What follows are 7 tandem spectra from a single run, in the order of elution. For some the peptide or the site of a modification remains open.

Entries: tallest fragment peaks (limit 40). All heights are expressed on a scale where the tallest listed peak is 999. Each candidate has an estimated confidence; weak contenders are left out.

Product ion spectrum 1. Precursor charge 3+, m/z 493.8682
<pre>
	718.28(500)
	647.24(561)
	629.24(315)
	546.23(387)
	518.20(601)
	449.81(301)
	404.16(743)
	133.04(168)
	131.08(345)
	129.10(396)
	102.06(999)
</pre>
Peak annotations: 102.06 -> imm E | 129.10 -> y1-H2O | 133.04 -> imm C(cam) | 404.16 -> y3 | 518.20 -> y4 | 546.23 -> b5 | 629.24 -> y5-H2O | 647.24 -> y5 | 718.28 -> y6
Peptide: KC(+57.02)AADESAENC(+57.02)D(-18.01)K
Confidence: low, 40%
Lower-ranked matches: -

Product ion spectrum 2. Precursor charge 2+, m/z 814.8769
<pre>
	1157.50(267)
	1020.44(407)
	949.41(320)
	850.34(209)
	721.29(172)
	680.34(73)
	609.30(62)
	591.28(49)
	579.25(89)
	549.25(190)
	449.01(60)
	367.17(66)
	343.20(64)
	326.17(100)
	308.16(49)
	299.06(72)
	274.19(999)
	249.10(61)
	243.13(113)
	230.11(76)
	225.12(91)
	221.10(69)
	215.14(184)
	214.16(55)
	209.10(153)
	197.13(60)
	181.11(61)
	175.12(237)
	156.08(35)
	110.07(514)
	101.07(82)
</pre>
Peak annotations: 101.07 -> imm Q | 110.07 -> imm H | 175.12 -> y1 | 181.11 -> int HA-CO | 209.10 -> int HA | 215.14 -> a2 | 225.12 -> b2-H2O | 230.11 -> int TQ | 243.13 -> b2 | 274.19 -> y2 | 326.17 -> b3-H2O | 343.20 -> int LTQ | 367.17 -> int TQH | 549.25 -> y4 | 579.25 -> y10 2+ | 591.28 -> b5-H2O | 609.30 -> b5 | 680.34 -> b6 | 721.29 -> y6 | 850.34 -> y7 | 949.41 -> y8 | 1020.44 -> y9 | 1157.50 -> y10
Peptide: Q(+0.98)LTQHAVEGDC(+57.02)DVR
Confidence: medium, 75%
Lower-ranked matches: QLTQ(+0.98)HAVEGDC(+57.02)DVR (very low, 15%)

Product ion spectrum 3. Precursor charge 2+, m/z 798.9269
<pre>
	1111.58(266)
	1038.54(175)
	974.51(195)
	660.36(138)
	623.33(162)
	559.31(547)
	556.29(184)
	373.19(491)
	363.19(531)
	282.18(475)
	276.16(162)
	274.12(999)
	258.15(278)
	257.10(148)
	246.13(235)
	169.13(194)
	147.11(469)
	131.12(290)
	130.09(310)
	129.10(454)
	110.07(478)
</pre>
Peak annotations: 110.07 -> imm H | 129.10 -> y1-H2O | 130.09 -> y1-NH3 | 147.11 -> y1 | 246.13 -> a2 | 258.15 -> y2-H2O | 274.12 -> b2 | 276.16 -> y2 | 363.19 -> y3 | 373.19 -> b3 | 556.29 -> y9 2+ | 559.31 -> y5 | 623.33 -> b5 | 660.36 -> y6 | 974.51 -> y8 | 1038.54 -> b8 | 1111.58 -> y9
Peptide: LC(+57.02)VLHEK(+57.02)TPVSEK
Confidence: low, 40%
Lower-ranked matches: LC(+57.02)VLHE(+57.02)KTPVSEK (very low, 35%)

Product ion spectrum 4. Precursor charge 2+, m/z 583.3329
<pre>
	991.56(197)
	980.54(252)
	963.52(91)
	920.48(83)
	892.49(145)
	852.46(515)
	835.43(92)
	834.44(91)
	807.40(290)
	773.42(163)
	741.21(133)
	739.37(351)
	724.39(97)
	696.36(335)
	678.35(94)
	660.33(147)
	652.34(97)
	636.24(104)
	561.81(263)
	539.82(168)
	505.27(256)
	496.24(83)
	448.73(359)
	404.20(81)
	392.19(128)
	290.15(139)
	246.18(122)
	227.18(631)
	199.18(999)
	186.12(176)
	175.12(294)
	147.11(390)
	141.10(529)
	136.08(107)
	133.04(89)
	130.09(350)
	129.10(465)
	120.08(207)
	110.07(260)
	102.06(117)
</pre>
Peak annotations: 102.06 -> imm E | 129.10 -> y1-H2O | 130.09 -> y1-NH3 | 147.11 -> y1 | 246.18 -> y2 | 404.20 -> b7 2+ | 696.36 -> y6 | 807.40 -> b7 | 892.49 -> a8 | 920.48 -> b8
Peptide: ISRLDAELVK and a sodium ion in place of a proton (+21.982 Da), position not fixed by the fragments
Confidence: fairly high, 90%
Lower-ranked matches: -

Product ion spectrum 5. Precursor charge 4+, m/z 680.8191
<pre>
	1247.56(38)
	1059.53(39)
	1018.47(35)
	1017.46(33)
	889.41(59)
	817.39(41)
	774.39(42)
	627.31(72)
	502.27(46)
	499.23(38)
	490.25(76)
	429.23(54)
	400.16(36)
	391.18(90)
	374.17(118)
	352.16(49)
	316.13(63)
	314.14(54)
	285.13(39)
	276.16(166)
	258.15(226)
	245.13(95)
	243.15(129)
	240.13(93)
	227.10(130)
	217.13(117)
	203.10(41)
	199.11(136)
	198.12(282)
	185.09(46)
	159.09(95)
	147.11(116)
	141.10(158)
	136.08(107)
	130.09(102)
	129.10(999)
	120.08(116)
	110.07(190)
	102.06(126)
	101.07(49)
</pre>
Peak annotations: 101.07 -> imm Q | 102.06 -> imm E | 110.07 -> imm H | 120.08 -> imm F | 129.10 -> y1-H2O | 130.09 -> y1-NH3 | 147.11 -> y1 | 159.09 -> imm W | 243.15 -> b2 | 258.15 -> y2-H2O | 276.16 -> y2 | 314.14 -> int PES | 352.16 -> int HVD | 374.17 -> int PFE | 391.18 -> y3 | 400.16 -> int DFH | 429.23 -> b3 | 490.25 -> y4 | 499.23 -> int DFHV | 502.27 -> int EKPF | 627.31 -> y5 | 774.39 -> y6 | 889.41 -> y7 | 1017.46 -> y8 | 1018.47 -> y8 isotope | 1059.53 -> b8 | 1247.56 -> y10
Peptide: (+57.02)-GKWEKPFEPESTTEQDFHVDEK
Confidence: medium, 70%
Lower-ranked matches: GK(+57.02)WEKPFEPESTTEQDFHVDEK (very low, 5%)

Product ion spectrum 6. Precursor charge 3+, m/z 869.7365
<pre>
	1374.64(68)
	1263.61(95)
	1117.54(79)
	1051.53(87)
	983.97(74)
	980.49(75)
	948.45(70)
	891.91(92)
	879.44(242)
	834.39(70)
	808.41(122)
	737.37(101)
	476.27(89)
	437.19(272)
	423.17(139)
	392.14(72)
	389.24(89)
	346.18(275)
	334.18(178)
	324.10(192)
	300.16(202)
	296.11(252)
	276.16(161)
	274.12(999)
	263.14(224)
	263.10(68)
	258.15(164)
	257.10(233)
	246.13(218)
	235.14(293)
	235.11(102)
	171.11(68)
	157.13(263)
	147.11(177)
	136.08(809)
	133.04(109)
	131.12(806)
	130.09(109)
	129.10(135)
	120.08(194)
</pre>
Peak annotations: 983.97 -> b18-H2O 2+ | 1117.54 -> y19 2+ | 1263.61 -> y11 | 1374.64 -> y12-H2O
Peptide: ADQGAERPEMKEEILTADMDAER at M+2
Confidence: low, 50%
Lower-ranked matches: QM(+15.99)GISGKNMTKSTSISGDMC(+57.02)SLEK at M+1 (very low, 15%)

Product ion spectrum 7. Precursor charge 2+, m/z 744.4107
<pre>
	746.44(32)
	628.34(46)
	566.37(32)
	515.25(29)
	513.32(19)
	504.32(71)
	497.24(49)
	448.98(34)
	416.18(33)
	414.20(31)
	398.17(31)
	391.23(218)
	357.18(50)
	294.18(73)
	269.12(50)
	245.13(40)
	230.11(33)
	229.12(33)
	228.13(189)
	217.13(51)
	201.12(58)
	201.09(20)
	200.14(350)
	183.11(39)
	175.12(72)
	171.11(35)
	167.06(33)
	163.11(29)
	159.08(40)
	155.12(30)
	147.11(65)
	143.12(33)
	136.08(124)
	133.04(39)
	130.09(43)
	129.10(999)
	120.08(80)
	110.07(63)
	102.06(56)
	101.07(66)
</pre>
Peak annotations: 101.07 -> imm Q | 102.06 -> imm E | 120.08 -> imm F | 129.10 -> a1 | 130.09 -> y1-NH3 | 147.11 -> y1 | 159.08 -> int GT | 200.14 -> a2 | 201.09 -> int AE | 217.13 -> int PF-CO | 228.13 -> b2 | 230.11 -> int TQ | 245.13 -> int PF | 294.18 -> y2 | 357.18 -> b3 | 391.23 -> y3 | 414.20 -> b4 | 416.18 -> int EGTQ | 497.24 -> b5-H2O | 504.32 -> y4 | 515.25 -> b5 | 746.44 -> y6
Peptide: (+57.02)-VAEGTQVIELPFK
Confidence: medium, 75%
Lower-ranked matches: -

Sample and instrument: The sample comes from Equus caballus. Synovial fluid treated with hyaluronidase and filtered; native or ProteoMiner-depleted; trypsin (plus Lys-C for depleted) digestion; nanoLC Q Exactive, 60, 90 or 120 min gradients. Conditions of this sample: material: synovial fluid; extract: native (no depletion). Proteins were digested with trypsin. The instrument used was Q Exactive.